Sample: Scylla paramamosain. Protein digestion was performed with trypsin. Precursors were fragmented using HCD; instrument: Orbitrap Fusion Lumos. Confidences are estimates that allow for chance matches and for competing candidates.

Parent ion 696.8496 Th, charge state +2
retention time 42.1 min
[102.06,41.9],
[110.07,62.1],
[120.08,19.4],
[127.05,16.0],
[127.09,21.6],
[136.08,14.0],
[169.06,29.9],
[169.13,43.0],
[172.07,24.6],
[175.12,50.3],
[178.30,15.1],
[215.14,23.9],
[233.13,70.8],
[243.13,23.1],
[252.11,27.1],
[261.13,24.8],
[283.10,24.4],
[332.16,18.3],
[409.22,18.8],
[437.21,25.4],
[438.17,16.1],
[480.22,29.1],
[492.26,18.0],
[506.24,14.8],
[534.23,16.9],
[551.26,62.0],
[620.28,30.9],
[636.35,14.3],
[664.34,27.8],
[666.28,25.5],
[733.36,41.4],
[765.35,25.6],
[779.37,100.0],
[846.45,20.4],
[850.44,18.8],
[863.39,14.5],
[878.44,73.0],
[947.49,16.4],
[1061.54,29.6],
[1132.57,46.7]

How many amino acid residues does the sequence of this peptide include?
It contains 12 residues.

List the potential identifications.
1. M[+15.9949]IANTIIGSWDR	99%

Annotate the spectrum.
175.12 -> y1+, 620.28 -> y5+, 733.36 -> y6+, 846.45 -> y7+, 947.49 -> y8+, 1061.54 -> y9+, 1132.57 -> y10+, 261.13 -> b2+, 332.16 -> b3+, 233.13 -> a2+

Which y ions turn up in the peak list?
y1, y5, y6, y7, y8, y9 and y10.

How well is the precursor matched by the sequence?
The error is -1.5 ppm relative to the theoretical m/z of 696.8506.